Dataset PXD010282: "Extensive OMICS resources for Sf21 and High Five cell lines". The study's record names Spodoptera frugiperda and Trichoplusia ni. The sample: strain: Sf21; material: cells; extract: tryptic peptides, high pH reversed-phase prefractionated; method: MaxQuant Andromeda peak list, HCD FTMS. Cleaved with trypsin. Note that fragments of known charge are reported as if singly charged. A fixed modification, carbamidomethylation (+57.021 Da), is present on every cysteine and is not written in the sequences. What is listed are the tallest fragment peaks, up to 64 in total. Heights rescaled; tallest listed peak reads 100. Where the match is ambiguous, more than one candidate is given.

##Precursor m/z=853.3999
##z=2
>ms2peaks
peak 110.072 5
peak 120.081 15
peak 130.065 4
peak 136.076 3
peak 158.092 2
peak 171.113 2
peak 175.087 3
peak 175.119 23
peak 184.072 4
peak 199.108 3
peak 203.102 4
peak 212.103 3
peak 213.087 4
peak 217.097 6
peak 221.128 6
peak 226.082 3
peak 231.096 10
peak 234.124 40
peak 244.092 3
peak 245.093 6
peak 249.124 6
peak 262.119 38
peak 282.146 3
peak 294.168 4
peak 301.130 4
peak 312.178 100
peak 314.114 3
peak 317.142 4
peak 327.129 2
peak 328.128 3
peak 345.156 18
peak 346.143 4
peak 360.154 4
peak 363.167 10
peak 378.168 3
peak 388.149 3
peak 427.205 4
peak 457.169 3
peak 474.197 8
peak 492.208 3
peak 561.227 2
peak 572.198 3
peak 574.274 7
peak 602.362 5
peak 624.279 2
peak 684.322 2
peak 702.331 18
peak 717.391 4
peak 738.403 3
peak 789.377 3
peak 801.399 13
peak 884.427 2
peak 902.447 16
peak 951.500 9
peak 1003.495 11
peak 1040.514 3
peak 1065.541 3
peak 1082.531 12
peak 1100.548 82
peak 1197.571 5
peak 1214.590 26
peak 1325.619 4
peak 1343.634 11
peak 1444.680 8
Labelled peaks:
mz,ion
175.12,y1 +R
312.18,y2 +H
427.21,y3 +D
574.27,y4 +F
702.33,y5 +Q
801.40,y6 +V
902.45,y7 +T
1003.50,y8 +T
1100.55,y9 +P
1214.59,y10 +N
1343.63,y11 +E
1444.68,y12 +T
262.12,b2 +NF
363.17,b3 +T
492.21,b4 +E
158.09,y1-NH3
294.17,y2-H2O
684.32,y5-H2O
1082.53,y9-H2O
1197.57,y10-NH3
1325.62,y11-H2O
245.09,b2-NH3
345.16,b3-H2O
346.14,b3-NH3
474.20,b4-H2O
234.12,a2
171.11,internal PT-CO
199.11,internal PT
203.10,internal TT
212.10,internal NP
213.09,internal TE-H2O
221.13,internal FT-CO
226.08,internal EN-H2O
231.10,internal TE
244.09,internal EN
249.12,internal FT
360.15,internal FTE-H2O
378.17,internal FTE
110.07,immonium H
120.08,immonium F
Peptide: NFTENPTTVQFDHR, very strong
PTMs: none | Mass error: -0.2 ppm | Intensity explained: 87% | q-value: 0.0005